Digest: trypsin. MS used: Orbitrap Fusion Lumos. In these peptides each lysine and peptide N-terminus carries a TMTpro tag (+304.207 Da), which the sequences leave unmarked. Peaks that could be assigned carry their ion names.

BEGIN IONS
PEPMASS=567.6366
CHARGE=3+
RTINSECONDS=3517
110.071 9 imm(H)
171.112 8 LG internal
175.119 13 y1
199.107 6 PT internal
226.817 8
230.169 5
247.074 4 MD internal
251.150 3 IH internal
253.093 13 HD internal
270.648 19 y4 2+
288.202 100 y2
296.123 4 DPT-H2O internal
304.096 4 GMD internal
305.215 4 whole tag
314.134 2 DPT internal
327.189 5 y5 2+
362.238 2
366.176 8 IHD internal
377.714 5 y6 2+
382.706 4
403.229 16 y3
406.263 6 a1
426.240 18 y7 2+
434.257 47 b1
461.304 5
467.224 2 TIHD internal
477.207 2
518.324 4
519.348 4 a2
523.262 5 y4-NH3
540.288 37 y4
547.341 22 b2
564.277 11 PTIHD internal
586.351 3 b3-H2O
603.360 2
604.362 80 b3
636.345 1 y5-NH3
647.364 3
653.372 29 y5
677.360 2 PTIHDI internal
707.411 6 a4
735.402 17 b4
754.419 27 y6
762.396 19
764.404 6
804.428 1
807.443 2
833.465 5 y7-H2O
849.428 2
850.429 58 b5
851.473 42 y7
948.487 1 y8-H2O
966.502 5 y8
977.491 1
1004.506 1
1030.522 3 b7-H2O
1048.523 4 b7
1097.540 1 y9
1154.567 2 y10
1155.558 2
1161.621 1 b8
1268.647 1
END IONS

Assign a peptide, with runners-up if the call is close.
ELGMDPTIHDIR
Probability: 0.99

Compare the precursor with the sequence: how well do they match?
The error is -0.5 ppm relative to the theoretical m/z of 567.6369.

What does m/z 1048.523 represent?
That's b7 at m/z 1048.523, in other words the first 7 residues (ELGMDPT), charge 1+.

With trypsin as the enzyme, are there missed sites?
No missed cleavages.

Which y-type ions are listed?
y1, y2, y3, y4, y5, y6, y7, y8, y9 and y10.